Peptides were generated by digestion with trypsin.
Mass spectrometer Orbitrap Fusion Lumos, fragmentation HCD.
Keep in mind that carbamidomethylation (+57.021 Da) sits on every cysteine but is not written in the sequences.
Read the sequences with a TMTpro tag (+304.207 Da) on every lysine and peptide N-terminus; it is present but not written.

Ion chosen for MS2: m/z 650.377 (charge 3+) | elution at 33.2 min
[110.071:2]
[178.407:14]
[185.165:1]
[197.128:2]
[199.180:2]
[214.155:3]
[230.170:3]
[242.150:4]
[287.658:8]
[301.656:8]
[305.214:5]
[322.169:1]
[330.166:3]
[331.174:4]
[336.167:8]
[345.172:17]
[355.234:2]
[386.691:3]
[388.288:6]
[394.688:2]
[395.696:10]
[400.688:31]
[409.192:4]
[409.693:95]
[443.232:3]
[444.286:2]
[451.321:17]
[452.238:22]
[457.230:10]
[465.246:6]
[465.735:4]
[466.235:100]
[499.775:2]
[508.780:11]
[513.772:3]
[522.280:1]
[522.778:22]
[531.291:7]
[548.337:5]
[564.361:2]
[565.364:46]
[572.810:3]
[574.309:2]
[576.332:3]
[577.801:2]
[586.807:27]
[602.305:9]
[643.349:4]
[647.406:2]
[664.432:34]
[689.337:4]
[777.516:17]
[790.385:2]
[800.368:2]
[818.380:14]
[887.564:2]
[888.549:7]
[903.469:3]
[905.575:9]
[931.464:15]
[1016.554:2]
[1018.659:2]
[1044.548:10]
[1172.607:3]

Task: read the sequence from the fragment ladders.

The precursor ion (m/z 650.377, charge 3+) has a neutral mass of 1948.109 Da.

y series, C-terminal residue first, counted from water plus a proton (19.018):
y1 451.321: +432.303 = K(+304.21)
y2 565.364: +114.043 = N
y3 664.432: +99.068 = V
y4 777.516: +113.084 = L/I
y5 905.575: +128.059 = Q
y6 1018.659: +113.084 = L/I
MH+ exceeds the last y ion by 930.46, corresponding to an unread stretch

The b series is read from the N-terminus and starts from a proton (1.007):
b1 465.246: +464.239 = C(+57.02) with the terminal +304.21
b2 602.305: +137.059 = H
b3 689.337: +87.032 = S
b4 818.380: +129.043 = E
b5 931.464: +113.084 = L/I
b6 1044.548: +113.084 = L/I
b7 1172.607: +128.059 = Q

The matching sequence is CHSELIQLVNK, which has a calculated mass of 1948.106 Da. Caveat: nothing in these steps tells L from I.

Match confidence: near certain, 99%
Annotation: 110.071 Imm-H | 214.155 internal IQ-CO | 242.150 internal IQ | 301.656 b2++ | 305.214 intact tag | 330.166 internal SEL | 336.167 b3-H2O++ | 345.172 b3++ | 355.234 internal LIQ | 400.688 b4-H2O++ | 409.693 b4++ | 451.321 y1 | 457.230 b5-H2O++ | 465.246 b1 | 466.235 b5++ | 513.772 b6-H2O++ | 522.778 b6++ | 548.337 y2-NH3 | 565.364 y2 | 574.309 a2 | 577.801 b7-H2O++ | 586.807 b7++ | 602.305 b2 | 643.349 b8++ | 647.406 y3-NH3 | 664.432 y3 | 689.337 b3 | 777.516 y4 | 790.385 a4 | 800.368 b4-H2O | 818.380 b4 | 888.549 y5-NH3 | 903.469 a5 | 905.575 y5 | 931.464 b5 | 1016.554 a6 | 1018.659 y6 | 1044.548 b6 | 1172.607 b7